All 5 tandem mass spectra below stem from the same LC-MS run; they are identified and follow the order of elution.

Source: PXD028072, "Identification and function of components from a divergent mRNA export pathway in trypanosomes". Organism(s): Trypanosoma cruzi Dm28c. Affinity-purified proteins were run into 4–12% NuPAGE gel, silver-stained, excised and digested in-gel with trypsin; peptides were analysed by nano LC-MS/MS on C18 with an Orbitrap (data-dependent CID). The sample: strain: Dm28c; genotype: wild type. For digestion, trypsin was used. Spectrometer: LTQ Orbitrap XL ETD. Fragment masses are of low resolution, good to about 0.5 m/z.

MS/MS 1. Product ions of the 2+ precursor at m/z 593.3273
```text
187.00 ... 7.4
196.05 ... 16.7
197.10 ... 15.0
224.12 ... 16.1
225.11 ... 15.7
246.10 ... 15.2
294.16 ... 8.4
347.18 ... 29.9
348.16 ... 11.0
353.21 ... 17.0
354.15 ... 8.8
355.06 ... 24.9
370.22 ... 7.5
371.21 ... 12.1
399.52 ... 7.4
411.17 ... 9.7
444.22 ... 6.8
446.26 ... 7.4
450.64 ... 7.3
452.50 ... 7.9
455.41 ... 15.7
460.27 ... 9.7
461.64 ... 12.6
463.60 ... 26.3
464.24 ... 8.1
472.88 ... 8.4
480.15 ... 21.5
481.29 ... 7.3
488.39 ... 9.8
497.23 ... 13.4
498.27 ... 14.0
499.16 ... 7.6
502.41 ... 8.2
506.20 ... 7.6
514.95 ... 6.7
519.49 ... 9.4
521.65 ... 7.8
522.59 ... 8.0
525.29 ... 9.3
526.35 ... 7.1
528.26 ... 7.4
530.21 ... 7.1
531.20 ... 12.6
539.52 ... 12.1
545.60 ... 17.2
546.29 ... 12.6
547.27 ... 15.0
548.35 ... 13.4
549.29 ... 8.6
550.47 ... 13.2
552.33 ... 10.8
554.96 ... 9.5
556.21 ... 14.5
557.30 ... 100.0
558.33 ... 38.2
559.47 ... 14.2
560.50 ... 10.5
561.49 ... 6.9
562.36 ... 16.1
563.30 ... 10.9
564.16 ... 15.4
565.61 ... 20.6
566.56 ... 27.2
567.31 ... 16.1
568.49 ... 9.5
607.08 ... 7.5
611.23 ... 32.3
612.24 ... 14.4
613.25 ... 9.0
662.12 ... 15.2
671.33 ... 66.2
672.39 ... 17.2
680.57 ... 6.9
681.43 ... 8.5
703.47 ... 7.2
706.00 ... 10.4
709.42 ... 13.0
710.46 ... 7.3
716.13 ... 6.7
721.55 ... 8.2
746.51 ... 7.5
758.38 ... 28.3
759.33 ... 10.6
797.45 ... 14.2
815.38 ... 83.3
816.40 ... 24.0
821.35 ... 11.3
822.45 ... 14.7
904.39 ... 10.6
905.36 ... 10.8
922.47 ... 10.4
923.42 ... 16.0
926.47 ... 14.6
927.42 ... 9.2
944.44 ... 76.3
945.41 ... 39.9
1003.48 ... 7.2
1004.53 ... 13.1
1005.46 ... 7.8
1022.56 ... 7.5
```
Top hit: QLEGSNPLTVK (very high)
Modifications: none
Share of listed intensity explained: 44%
Matched peaks: 557.30 y(5), 815.38 y(8), 944.44 y(9), 671.33 y(6), 945.41 y(9) M+1, 558.33 y(5) M+1, 611.23 b(6)-H2O, 347.18 y(3), 758.38 y(7), 816.40 y(8) M+1, 672.39 y(6) M+1, 353.21 b(3)-H2O, 224.12 b(2)-H2O, 923.42 b(9)-NH3, 246.10 y(2), 926.47 y(9)-H2O, 371.21 b(3), 821.35 b(8)-H2O, 759.33 y(7) M+1, 460.27 y(4), 411.17 b(4)-NH3, 472.88 y(9)²⁺, 1022.56 b(10)-NH3

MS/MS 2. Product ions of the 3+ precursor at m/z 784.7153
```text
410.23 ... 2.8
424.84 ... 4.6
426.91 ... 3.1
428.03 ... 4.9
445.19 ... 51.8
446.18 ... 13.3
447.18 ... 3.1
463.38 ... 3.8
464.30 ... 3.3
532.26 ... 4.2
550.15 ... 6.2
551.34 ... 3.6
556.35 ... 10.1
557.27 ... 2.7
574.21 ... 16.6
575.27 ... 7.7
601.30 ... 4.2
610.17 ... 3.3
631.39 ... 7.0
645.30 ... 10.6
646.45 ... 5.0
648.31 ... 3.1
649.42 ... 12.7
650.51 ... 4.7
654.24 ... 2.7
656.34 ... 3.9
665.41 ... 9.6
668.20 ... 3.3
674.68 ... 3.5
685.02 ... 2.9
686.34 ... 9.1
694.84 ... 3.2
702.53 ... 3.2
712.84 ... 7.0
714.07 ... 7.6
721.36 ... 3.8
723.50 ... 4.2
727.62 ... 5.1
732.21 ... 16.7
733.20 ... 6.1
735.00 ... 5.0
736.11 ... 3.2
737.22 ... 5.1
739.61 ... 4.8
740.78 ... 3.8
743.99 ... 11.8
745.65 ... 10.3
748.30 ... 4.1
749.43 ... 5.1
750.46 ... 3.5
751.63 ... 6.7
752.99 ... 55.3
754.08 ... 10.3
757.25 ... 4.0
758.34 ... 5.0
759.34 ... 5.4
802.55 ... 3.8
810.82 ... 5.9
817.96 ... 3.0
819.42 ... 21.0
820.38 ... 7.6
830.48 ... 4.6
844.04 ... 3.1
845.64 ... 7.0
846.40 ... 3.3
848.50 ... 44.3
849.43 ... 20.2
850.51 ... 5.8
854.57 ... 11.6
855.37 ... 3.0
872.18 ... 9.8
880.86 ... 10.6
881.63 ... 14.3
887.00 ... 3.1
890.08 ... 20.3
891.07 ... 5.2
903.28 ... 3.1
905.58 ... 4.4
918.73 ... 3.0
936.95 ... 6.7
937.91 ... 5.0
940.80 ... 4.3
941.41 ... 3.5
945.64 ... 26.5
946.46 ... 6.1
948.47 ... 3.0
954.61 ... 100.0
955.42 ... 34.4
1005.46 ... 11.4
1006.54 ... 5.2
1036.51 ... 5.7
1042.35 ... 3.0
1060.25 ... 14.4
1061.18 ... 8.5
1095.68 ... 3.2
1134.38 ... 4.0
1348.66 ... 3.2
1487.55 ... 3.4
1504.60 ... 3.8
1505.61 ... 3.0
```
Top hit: HLVLSVQAPDGTEGESSAEPNSK (very high)
Modifications: none
Share of listed intensity explained: 58%
Matched peaks: 954.61 b(19)²⁺, 752.99 y(15)²⁺, 445.19 y(4), 848.50 b(8), 819.42 y(8), 890.08 b(18)²⁺, 849.43 b(8) M+1, 732.21 y(7), 574.21 y(5), 1060.25 b(21)²⁺, 446.18 y(4) M+1, 649.42 b(6), 743.99 y(15)-H2O²⁺, 854.57 b(17)²⁺, 1005.46 y(10), 645.30 y(6), 880.86 b(18)-H2O²⁺, 556.35 y(5)-H2O, 665.41 b(13)-H2O²⁺, 575.27 y(5) M+1, 820.38 y(8) M+1, 631.39 b(6)-H2O, 733.20 y(7) M+1, 1006.54 y(10) M+1, 646.45 y(6) M+1, 650.51 b(6) M+1, 830.48 b(8)-H2O, 1134.38 y(11), 1504.60 y(15), 463.38 b(4), 1505.61 y(15) M+1, 948.47 y(9)

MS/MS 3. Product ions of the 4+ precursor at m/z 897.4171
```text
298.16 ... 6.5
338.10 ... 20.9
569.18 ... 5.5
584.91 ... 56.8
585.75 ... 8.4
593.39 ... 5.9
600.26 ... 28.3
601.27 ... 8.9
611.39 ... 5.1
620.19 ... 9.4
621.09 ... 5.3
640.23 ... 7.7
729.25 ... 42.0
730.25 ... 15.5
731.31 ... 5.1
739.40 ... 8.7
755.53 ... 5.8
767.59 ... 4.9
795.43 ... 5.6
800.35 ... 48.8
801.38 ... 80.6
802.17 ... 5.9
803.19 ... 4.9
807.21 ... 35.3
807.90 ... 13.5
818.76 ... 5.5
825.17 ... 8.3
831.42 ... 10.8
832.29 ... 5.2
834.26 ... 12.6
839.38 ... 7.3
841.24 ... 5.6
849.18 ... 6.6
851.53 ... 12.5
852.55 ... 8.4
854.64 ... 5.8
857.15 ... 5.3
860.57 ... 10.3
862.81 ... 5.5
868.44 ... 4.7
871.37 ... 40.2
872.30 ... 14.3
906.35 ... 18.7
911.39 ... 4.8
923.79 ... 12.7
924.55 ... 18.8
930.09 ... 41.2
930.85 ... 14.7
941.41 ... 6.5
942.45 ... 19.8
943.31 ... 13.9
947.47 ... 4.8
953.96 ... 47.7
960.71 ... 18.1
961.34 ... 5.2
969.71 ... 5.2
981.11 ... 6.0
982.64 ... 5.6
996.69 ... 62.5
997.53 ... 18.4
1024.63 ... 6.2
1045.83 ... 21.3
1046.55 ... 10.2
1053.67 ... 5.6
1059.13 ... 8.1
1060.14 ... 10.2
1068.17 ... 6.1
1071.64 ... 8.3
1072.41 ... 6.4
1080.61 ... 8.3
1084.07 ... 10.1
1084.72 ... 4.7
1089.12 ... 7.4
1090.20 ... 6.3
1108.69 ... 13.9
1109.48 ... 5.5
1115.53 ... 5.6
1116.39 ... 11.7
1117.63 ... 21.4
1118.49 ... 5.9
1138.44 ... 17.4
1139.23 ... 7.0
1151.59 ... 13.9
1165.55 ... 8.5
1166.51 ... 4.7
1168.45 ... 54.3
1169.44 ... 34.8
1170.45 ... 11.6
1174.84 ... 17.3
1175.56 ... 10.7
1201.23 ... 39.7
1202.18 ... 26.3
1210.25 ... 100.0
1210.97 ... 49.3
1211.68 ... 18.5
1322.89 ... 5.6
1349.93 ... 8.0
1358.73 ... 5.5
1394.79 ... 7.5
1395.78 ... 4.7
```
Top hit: ELGEAEAGLASEHKEEVPEEVNAPEAAAEFDYR (very high)
Modifications: none
Share of listed intensity explained: 54%
Matched peaks: 1210.25 b(23)²⁺, 996.69 b(29)³⁺, 584.91 y(10)²⁺, 1168.45 y(10), 800.35 y(6), 953.96 y(17)²⁺, 729.25 y(5), 930.09 b(27)³⁺ or b(18)-H2O²⁺, 871.37 y(7), 1201.23 b(23)-H2O²⁺, 807.21 b(23)³⁺, 1169.44 y(10) M+1, 600.26 y(4), 1117.63 b(21)²⁺, 338.10 y(2), 942.45 y(8), 906.35 b(26)³⁺ or y(24)³⁺, 1174.84 b(22)²⁺, 730.25 y(5) M+1, 872.30 y(7) M+1, 943.31 y(8) M+1, 1108.69 b(21)-H2O²⁺, 1084.07 b(31)³⁺, 739.40 b(8)-H2O or b(21)-H2O³⁺, 1165.55 b(22)-H2O²⁺, 1059.13 b(20)-H2O²⁺, 941.41 b(10), 1068.17 b(20)²⁺, 1358.73 b(26)²⁺

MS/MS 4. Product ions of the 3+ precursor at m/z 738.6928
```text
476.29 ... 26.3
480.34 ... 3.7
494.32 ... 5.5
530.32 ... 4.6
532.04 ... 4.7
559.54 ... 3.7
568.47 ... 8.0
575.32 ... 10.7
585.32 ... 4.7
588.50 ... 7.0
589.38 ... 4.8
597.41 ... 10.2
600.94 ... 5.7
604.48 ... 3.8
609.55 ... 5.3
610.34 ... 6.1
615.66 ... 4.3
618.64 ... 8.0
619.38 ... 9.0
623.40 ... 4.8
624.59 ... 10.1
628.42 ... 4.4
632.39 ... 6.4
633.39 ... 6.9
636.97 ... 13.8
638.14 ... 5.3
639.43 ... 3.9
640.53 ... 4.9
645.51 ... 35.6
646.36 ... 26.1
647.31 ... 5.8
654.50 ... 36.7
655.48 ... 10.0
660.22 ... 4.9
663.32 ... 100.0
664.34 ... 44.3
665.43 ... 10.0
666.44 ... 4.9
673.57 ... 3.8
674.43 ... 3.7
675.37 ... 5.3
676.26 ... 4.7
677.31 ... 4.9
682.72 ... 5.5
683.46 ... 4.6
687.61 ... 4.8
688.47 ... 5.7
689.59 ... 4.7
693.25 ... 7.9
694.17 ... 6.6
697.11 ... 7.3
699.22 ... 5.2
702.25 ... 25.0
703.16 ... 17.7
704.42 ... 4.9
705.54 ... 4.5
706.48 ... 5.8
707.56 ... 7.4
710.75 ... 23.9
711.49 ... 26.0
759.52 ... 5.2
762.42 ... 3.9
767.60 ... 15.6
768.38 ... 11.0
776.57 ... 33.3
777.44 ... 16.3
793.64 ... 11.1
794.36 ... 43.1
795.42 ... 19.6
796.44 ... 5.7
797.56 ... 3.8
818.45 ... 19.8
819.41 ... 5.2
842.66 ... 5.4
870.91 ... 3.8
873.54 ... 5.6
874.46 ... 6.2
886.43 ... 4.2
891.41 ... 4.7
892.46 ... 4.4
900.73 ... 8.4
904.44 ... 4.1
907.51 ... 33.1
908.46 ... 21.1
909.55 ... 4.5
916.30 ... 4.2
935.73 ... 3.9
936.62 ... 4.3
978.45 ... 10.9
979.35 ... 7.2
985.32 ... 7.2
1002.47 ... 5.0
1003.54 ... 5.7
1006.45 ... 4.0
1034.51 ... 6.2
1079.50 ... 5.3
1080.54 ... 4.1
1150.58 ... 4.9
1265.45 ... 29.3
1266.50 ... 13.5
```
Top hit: LNHPAPDFNETALMPNGTFK (high)
Modifications: none
Share of listed intensity explained: 41%
Matched peaks: 663.32 y(6), 664.34 y(6) M+1, 794.36 y(7), 654.50 b(12)²⁺, 645.51 b(12)-H2O²⁺, 776.57 b(14)²⁺, 907.51 y(8), 710.75 b(13)²⁺, 908.46 y(8) M+1, 795.42 y(7) M+1, 767.60 b(14)-H2O²⁺, 978.45 y(9), 979.35 y(9) M+1, 1079.50 y(10), 1080.54 y(10) M+1, 1006.45 b(9)

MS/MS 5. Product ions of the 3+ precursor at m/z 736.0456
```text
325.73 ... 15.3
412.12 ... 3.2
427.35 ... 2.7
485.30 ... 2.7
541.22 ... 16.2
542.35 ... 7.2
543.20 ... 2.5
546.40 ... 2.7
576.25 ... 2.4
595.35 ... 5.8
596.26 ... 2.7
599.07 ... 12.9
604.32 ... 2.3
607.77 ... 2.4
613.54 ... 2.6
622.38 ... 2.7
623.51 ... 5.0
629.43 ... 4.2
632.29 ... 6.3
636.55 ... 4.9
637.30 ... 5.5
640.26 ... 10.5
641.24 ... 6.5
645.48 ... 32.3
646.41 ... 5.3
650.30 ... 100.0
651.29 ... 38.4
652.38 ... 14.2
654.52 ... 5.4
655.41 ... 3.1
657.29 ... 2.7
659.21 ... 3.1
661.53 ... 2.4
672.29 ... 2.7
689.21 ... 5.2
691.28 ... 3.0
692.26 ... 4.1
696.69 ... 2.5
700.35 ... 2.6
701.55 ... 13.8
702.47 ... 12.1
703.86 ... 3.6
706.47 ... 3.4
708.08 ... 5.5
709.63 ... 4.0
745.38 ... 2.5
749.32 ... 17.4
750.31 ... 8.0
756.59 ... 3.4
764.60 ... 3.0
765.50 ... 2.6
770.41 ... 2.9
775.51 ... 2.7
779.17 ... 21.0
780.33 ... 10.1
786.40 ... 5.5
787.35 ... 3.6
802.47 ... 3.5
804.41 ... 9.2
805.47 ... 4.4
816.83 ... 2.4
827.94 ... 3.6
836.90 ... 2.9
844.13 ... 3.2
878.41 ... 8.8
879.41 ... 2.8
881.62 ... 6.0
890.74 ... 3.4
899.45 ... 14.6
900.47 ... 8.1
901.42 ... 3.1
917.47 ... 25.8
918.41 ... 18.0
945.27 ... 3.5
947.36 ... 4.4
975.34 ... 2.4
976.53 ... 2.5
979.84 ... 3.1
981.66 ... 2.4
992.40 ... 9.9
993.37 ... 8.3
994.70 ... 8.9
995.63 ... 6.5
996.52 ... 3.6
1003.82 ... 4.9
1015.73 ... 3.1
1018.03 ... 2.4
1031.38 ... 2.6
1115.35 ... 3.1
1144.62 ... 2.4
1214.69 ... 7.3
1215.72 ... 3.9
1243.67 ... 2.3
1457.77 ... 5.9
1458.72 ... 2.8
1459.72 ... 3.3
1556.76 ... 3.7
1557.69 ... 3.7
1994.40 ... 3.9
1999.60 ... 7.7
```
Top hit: TVLLDDFLPTVNEVPC(cam)FAR (very high)
Modifications: carbamidomethylation on C16
Share of listed intensity explained: 57%
Matched peaks: 650.30 y(5), 651.29 y(5) M+1, 645.48 y(11)²⁺, 917.47 b(8), 779.17 b(14)²⁺, 918.41 b(8) M+1, 749.32 y(6), 325.73 y(5)²⁺, 899.45 b(8)-H2O, 599.07 b(11)-H2O²⁺, 992.40 y(8), 804.41 b(7), 994.70 y(17)-H2O²⁺, 878.41 y(7), 900.47 b(8)-H2O M+1, 750.31 y(6) M+1, 1214.69 b(11), 632.29 y(5)-H2O, 1457.77 b(13), 786.40 b(7)-H2O, 805.47 b(7) M+1, 1215.72 b(11) M+1, 1557.69 b(14) M+1, 1556.76 b(14), 787.35 b(7)-H2O M+1, 1458.72 b(13) M+1, 879.41 y(7) M+1, 775.51 y(13)²⁺, 657.29 b(6), 427.35 b(4), 546.40 y(9)²⁺